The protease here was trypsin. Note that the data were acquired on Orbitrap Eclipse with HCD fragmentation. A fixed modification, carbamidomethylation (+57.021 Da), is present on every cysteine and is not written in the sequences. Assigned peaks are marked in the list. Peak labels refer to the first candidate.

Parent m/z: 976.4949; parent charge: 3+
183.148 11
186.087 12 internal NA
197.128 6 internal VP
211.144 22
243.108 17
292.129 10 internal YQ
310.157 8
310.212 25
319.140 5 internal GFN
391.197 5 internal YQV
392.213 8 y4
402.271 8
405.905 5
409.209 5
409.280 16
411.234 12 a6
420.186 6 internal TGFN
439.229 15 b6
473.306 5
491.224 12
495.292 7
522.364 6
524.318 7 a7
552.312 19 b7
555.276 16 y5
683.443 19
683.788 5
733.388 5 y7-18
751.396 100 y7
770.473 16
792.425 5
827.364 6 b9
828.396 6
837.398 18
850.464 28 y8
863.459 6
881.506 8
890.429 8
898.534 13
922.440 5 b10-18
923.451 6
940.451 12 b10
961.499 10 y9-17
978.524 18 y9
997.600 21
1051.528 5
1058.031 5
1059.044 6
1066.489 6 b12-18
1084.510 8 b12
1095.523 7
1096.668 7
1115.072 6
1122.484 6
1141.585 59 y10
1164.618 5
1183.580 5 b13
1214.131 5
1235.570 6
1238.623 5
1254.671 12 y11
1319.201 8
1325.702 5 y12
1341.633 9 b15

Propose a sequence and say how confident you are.
GGPGGIICN[Deamidated]IGSVTGFNAIYQVPVYSGTK
Conf.: 98%

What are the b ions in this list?
b6, b7, b9, b10, b12, b13 and b15.

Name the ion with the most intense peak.
At m/z 751.396 the ion is y7, which denotes the last 7 residues (PVYSGTK), charge 1+.

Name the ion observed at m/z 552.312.
m/z 552.312, ion b7, the first 7 residues (GGPGGII), charge 1+.

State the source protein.
Alcohol dehydrogenase (Adh, P00334), residues 129 to 157 (other genes whose proteins hold it: 1).